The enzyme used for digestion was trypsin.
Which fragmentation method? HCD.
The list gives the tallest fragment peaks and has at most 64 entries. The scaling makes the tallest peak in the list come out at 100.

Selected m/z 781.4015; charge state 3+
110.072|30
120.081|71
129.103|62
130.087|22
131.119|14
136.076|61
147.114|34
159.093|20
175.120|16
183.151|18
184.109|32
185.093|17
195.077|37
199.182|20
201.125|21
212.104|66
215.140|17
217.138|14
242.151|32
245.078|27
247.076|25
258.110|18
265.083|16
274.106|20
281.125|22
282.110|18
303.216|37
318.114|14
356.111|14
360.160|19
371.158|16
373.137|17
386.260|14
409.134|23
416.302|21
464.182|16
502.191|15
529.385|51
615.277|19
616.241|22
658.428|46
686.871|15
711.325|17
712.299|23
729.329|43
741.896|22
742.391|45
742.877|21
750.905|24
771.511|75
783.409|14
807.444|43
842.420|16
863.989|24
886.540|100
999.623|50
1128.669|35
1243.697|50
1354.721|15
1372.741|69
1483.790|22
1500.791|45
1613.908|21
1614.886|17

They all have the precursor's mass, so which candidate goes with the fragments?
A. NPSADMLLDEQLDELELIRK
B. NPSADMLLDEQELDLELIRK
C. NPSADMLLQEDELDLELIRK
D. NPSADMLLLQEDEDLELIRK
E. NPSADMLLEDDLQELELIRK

C, sequence NPSADMLLQEDELDLELIRK. Count the b and y ions that match: 16 for A, 18 for B, 21 for C, 16 for D and 15 for E.

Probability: 0.98
Ions assigned: y7 886.540, y6 771.511, y11 1372.741, b2 212.104, y1-H2O 129.103, y4 529.385, y10 1243.697, y8 999.623, y5 658.428, y12-NH3 2+ 742.391, y12 1500.791, b7 729.329, y13 2+ 807.444, b2-NH3 195.077, y2 303.216, y9 1128.669, y1 147.114, a2 184.109, internal-LQ 242.151, internal-ED 245.078, internal-DM 247.076, y14 2+ 863.989, y12 2+ 750.905, b7-NH3 712.299, b3-H2O 281.125, y12-H2O 2+ 741.896, b6 616.241, y1-NH3 130.087, y3 416.302, internal-SAD 274.106, internal-DML 360.160, b3-NH3 282.110, internal-QE 258.110, internal-PS 185.093, internal-QED 373.137, internal-PSAD 371.158, b8 842.420, y11-H2O 1354.721, y11 2+ 686.871, y6 2+ 386.260, internal-ADM 318.114